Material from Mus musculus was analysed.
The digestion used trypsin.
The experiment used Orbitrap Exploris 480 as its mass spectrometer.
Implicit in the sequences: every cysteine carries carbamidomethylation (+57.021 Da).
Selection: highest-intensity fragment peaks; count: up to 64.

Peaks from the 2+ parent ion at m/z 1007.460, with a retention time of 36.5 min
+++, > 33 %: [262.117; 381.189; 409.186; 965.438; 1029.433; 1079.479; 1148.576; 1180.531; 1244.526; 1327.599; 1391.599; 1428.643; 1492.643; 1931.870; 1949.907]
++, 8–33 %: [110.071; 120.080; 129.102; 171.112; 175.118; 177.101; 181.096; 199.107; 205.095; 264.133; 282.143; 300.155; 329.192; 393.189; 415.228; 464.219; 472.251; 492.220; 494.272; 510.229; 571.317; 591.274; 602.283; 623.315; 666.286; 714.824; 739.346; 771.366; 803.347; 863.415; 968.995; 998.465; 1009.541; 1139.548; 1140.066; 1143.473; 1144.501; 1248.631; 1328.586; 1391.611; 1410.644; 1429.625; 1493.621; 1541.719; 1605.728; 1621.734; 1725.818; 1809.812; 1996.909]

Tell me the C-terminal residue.
R, that is, arginine.

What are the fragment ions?
175.12 -> y1, 393.19 -> y3, 666.29 -> y6, 803.35 -> y7, 1029.43 -> y9, 1143.47 -> y10, 1244.53 -> y11, 1391.60 -> y12, 1492.64 -> y13, 1605.73 -> y14, 1809.81 -> y16, 205.10 -> b2, 262.12 -> b3, 409.19 -> b4, 623.32 -> b6, 1621.73 -> b15, 329.19 -> y3-CH4SO, 602.28 -> y6-CH4SO, 739.35 -> y7-CH4SO, 965.44 -> y9-CH4SO, 1079.48 -> y10-CH4SO, 1180.53 -> y11-CH4SO, 1327.60 -> y12-CH4SO, 1428.64 -> y13-CH4SO, 1541.72 -> y14-CH4SO, 177.10 -> a2, 381.19 -> a4, 110.07 -> imm. H, 120.08 -> imm. F

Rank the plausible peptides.
GFGFITFTNPEHASDAM(ox)R, 99%

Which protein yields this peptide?
RNA-binding protein 3 (Rbm3, O89086), residues 48 to 65.

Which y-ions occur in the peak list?
y1, y3, y6, y7, y9, y10, y11, y12, y13, y14 and y16.